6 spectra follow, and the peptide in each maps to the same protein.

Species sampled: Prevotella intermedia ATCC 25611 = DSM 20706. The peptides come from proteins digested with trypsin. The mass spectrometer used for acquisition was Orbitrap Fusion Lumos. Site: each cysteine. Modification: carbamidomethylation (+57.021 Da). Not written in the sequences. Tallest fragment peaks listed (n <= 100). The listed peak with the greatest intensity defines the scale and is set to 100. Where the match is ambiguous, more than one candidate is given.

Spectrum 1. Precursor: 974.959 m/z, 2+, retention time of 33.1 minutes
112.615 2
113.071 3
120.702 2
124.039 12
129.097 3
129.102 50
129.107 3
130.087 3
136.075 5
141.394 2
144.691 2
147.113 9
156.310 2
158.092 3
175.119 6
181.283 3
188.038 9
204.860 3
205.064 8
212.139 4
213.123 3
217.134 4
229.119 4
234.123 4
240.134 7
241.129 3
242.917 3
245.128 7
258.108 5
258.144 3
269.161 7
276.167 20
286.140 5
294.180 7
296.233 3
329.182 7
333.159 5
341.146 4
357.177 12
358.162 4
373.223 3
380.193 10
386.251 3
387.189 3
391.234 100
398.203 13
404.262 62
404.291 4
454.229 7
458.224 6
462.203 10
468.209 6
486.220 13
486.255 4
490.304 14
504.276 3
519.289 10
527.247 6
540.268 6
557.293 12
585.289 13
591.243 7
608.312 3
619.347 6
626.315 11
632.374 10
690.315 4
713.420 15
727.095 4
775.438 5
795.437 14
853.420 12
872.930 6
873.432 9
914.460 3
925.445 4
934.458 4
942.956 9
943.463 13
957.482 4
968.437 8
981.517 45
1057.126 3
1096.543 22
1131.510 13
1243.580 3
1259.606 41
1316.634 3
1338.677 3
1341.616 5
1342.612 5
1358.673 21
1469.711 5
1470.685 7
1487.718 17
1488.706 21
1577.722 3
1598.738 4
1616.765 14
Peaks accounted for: y1 +K at 147.113, y3 +TR at 404.262, y4 +D at 519.289, y5 +L at 632.374, y6 +Y at 795.437, y7 +W at 981.517, y8 +D at 1096.543, y9 +Y at 1259.606, y10 +V at 1358.673, y11 +E at 1487.718, y12 +E at 1616.765, y13^2 +K at 872.930, b2 +GM(ox) at 205.064, b3 +K at 333.159, b4 +E at 462.203, b5 +E at 591.243, b6 +V at 690.315, y1-H2O at 129.102, y1-NH3 at 130.087, y3-H2O at 386.251, y11-H2O at 1469.711, y11-NH3 at 1470.685, y12-H2O at 1598.738, b3-CH4SO at 269.161, b4-CH4SO at 398.203, b5-CH4SO at 527.247, b6-CH4SO at 626.315, p-CH4SO^2 at 942.956, int EEV at 358.162, int KEE at 387.189, int KEEV at 486.255, Imm-Y at 136.075, y13^2+i at 873.432, p-CH4SO^2+i at 943.463
Proposed sequence: GM(ox)KEEVYDWYLDTRK, 0.99

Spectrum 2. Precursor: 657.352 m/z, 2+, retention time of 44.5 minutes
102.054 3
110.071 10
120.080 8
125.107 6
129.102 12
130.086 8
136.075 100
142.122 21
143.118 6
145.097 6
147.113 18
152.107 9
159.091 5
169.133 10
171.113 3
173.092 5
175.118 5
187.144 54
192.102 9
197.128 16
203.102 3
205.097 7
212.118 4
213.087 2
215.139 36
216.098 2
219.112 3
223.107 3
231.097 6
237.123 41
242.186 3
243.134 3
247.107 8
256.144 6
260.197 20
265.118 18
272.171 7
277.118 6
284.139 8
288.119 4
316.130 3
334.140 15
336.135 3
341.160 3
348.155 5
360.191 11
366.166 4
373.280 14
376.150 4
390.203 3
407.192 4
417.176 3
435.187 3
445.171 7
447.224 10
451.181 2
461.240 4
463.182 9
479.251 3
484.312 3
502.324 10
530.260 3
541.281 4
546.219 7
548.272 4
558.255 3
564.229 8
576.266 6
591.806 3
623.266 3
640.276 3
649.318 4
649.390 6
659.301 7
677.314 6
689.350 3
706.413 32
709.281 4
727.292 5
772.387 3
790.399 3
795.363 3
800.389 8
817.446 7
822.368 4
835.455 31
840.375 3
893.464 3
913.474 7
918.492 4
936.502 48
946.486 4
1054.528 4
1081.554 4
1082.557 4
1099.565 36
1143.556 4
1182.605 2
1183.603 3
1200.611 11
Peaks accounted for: y1 +K at 147.113, y2 +L at 260.197, y3 +I at 373.280, y4 +E at 502.324, y5 +F at 649.390, y6 +G at 706.413, y7 +E at 835.455, y8 +T at 936.502, y9 +Y at 1099.565, y10 +T at 1200.611, b2 +LT at 215.139, b4 +YT at 479.251, y1-H2O at 129.102, y1-NH3 at 130.086, y2-H2O at 242.186, y4-H2O at 484.312, y7-H2O at 817.446, y8-H2O at 918.492, y9-H2O at 1081.554, y9-H2O^2 at 541.281, y10-H2O at 1182.605, y10-H2O^2 at 591.806, b2-H2O at 197.128, b3-H2O at 360.191, b4-H2O at 461.240, a2 at 187.144, int TE-CO at 203.102, int GF at 205.097, int TE-H2O at 213.087, int TE at 231.097, int TY-CO at 237.123, int EI at 243.134, int TY-H2O at 247.107, int TY at 265.118, int FE at 277.118, int TEG at 288.119, int EGF-H2O at 316.130, int EGF at 334.140, int TYT-H2O at 348.155, int TYT at 366.166, int FEI at 390.203, int TEGF at 435.187, int GFEI at 447.224, int YTEG at 451.181, int EGFE at 463.182, Imm-E at 102.054, Imm-F at 120.080, Imm-Y at 136.075, y9-H2O+i at 1082.557, y10-H2O+i at 1183.603
Proposed sequence: LTYTEGFEILK, 0.99

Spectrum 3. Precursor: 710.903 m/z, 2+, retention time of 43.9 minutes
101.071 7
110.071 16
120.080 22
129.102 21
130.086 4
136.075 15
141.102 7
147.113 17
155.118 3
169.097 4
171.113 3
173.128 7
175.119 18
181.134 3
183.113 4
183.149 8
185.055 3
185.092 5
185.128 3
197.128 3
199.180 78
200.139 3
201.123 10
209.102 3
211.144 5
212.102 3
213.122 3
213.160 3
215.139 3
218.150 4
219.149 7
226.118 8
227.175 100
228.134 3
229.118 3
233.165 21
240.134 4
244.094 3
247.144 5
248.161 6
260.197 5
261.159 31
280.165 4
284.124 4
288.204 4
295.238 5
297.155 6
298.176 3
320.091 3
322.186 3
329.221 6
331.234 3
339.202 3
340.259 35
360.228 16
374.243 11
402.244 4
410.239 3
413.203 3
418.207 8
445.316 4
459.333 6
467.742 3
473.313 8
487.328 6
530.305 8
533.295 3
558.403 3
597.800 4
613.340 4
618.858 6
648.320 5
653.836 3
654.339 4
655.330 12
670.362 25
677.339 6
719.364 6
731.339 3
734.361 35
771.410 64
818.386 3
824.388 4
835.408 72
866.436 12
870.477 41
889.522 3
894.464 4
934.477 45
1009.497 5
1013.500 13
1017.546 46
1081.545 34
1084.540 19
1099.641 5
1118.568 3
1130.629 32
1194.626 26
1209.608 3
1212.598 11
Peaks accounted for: y1 +R at 175.119, y2 +I at 288.204, y3 +N at 402.244, y4 +Q at 530.305, y5 +M(ox) at 677.339, y6 +G at 734.361, y7 +T at 835.408, y7^2 at 418.207, y8 +V at 934.477, y8^2 at 467.742, y9 +F at 1081.545, y10 +L at 1194.626, b2 +LI at 227.175, b3 +L at 340.259, b4 +F at 487.328, y5-CH4SO at 613.340, y6-CH4SO at 670.362, y7-CH4SO at 771.410, y7-NH3 at 818.386, y8-CH4SO at 870.477, y9-CH4SO at 1017.546, y10-CH4SO at 1130.629, a2 at 199.180, a4 at 459.333, int VT-CO at 173.128, int VT-H2O at 183.113, int NI-CO at 200.139, int VT at 201.123, int FV-CO at 219.149, int NI at 228.134, int LF-CO at 233.165, int FV at 247.144, int LF at 261.159, int LFV at 360.228, int ILF at 374.243, int ILFV at 473.313, Imm-Q at 101.071, Imm-F at 120.080
Proposed sequence: LILFVTGM(ox)QNIR, 0.99

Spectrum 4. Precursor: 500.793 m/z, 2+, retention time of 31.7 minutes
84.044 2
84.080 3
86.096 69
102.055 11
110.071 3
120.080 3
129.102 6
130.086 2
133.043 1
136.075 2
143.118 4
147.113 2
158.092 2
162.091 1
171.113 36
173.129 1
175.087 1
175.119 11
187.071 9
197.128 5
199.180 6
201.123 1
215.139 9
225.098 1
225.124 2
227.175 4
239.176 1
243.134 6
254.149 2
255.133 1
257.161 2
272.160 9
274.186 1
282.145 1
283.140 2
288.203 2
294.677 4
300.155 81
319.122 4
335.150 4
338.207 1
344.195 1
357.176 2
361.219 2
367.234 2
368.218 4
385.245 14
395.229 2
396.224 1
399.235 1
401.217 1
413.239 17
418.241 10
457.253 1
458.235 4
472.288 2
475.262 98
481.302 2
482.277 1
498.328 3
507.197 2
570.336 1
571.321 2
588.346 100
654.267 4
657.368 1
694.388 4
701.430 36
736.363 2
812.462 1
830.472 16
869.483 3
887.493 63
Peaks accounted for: y1 +R at 175.119, y2 +V at 274.186, y3 +S at 361.219, y4 +G at 418.241, y5 +G at 475.262, y6 +I at 588.346, y6^2 at 294.677, y7 +I at 701.430, y8 +E at 830.472, y9 +G at 887.493, b2 +IG at 171.113, b3 +E at 300.155, b4 +I at 413.239, y1-NH3 at 158.092, y2-NH3 at 257.161, y3-NH3 at 344.195, y4-NH3 at 401.217, y5-H2O at 457.253, y5-NH3 at 458.235, y6-H2O at 570.336, y6-NH3 at 571.321, y8-H2O at 812.462, y9-H2O at 869.483, b3-H2O at 282.145, b4-H2O at 395.229, a2 at 143.118, a3 at 272.160, a4 at 385.245, int GE at 187.071, int II-CO at 199.180, int EI-CO at 215.139, int EI-H2O at 225.124, int II at 227.175, int EI at 243.134, Imm-E-H2O at 84.044, Imm-L/I at 86.096, Imm-E at 102.055
Proposed sequence: IGEIIGGSVR, 0.99

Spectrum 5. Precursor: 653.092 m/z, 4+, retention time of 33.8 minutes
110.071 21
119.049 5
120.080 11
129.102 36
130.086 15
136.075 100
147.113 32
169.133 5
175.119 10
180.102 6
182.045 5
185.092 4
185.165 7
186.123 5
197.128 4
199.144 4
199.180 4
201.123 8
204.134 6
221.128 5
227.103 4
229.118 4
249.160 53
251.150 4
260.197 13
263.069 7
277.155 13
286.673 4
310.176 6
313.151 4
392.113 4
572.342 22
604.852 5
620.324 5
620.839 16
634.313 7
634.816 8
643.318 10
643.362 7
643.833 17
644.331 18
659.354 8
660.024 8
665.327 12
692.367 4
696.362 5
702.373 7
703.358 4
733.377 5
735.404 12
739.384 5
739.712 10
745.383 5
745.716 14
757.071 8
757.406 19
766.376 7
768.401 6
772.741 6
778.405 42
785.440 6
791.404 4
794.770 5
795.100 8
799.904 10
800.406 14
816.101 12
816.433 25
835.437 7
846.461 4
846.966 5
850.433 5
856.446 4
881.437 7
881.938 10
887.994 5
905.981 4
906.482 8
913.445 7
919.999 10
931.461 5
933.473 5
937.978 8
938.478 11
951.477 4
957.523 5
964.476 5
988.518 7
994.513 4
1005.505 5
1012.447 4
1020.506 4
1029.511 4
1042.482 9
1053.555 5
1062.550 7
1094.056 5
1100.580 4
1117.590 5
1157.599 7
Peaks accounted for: y1 +K at 147.113, y2 +I at 260.197, y5 +PSQ at 572.342, y5^2 at 286.673, y6 +Y at 735.404, y7 +D at 850.433, y8 +T at 951.477, y14^2 at 846.461, y15^2 +F at 919.999, y16^2 +H at 988.518, y16^3 at 659.354, y17^3 +E at 702.373, y18^3 +E at 745.383, y19^3 +V at 778.405, y20^3 +L at 816.101, b2 +YL at 277.155, b5 +VEE at 634.313, b15^2 at 937.978, y1-H2O at 129.102, y1-NH3 at 130.086, y8-H2O at 933.473, y15-CH4SO^2 at 887.994, b8-NH3 at 1029.511, a2 at 249.160, int PV-CO at 169.133, int PS at 185.092, int PV at 197.128, int VE-CO at 201.123, int VE at 229.118, int PSQ at 313.151, Imm-H at 110.071, Imm-F at 120.080, Imm-Y at 136.075, y20^3+i at 816.433, y14^2+i at 846.966, b15^2+i at 938.478
Proposed sequence: YLVEEHFKRPVIM(ox)TDYPSQIK, 0.99

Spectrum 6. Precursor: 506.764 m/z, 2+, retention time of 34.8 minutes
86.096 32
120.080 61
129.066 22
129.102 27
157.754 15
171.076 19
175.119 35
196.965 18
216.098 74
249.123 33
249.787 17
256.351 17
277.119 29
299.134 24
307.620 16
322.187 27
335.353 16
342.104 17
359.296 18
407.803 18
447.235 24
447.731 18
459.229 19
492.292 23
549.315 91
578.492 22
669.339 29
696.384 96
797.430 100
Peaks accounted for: y1 +R at 175.119, y2 +F at 322.187, y4 +AV at 492.292, y5 +G at 549.315, y6 +F at 696.384, y7 +T at 797.430, b2 +TN at 216.098, y8-H2O^2 at 447.235, y8-NH3^2 at 447.731, b3-H2O at 299.134, int GA at 129.066, int TF at 249.123, Imm-F at 120.080
Proposed sequence: TNTFGAVFR, 0.99

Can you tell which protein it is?
Asparagine--tRNA ligase (asnS, A0A2M8TUD0).

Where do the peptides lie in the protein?
TNTFGAVFR (144-152), LTYTEGFEILK (388-398), YLVEEHFKRPVIMTDYPSQIK (425-445), IGEIIGGSVR (468-477), GMKEEVYDWYLDTRK (492-506), LILFVTGMQNIR (522-533).

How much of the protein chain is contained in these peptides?
Together they cover 78 out of 547 residues (14%).